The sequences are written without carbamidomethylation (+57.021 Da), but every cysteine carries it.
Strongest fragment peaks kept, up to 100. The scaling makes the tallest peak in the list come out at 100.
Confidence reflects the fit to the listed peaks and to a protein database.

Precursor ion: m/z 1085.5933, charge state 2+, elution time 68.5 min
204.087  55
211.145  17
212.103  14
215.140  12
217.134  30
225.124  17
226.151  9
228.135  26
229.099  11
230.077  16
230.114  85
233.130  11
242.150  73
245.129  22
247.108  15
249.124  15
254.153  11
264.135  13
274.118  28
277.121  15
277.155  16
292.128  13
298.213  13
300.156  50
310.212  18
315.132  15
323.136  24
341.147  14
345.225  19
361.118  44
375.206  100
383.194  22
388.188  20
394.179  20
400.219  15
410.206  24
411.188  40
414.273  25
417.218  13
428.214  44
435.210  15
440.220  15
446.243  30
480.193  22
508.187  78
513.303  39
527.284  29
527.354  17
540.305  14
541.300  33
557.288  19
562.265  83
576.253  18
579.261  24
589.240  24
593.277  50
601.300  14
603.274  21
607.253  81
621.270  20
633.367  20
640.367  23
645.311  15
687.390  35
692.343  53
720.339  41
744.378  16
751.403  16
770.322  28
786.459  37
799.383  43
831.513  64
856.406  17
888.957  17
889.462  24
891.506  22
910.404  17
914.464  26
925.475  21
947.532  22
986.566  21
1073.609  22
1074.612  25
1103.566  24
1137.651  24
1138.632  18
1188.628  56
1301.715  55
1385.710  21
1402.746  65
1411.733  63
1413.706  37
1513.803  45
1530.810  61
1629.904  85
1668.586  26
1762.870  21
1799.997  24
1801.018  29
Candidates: {"LQEGIVQTLDSTVVQLAPMK": 0.99}
Elemental formula: C95H164N24O31S
Mass error: +0.2 ppm
Bond coverage: 14 of 19
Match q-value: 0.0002
Protein: Uncharacterized protein LOC113510482 (LOC113510482, A0A6J1WG68)
Protein's organism: Galleria mellonella
Neutral mass: 2169.172 Da
Order not fixed by the main ion series: L1-Q2, T12-V13, Q15-L16, P18-K20
Peak identities: 375.206: y3, 446.243: y4, 687.390: y6, 786.459: y7, 986.566: y9, 1073.609: y10, 1188.628: y11, 1301.715: y12, 1402.746: y13, 1530.810: y14, 1629.904: y15, 1799.997: y17, 242.150: b2, 428.214: b4, 541.300: b5, 640.367: b6, 1513.803: y14-17, 891.506: y17-18^2+, 225.124: b2-17, 410.206: b4-18, 411.188: b4-17, 751.403: b7-17, 400.219: a4, 513.303: a5, 300.156: internal-EGI, 315.132: internal-QEG, 1074.612: y10 13C

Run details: Sample origin: Galleria mellonella. Recorded for this sample: material: saliva; time: larva; medium: beeswax. Cleaved with trypsin. Which instrument? Q Exactive HF.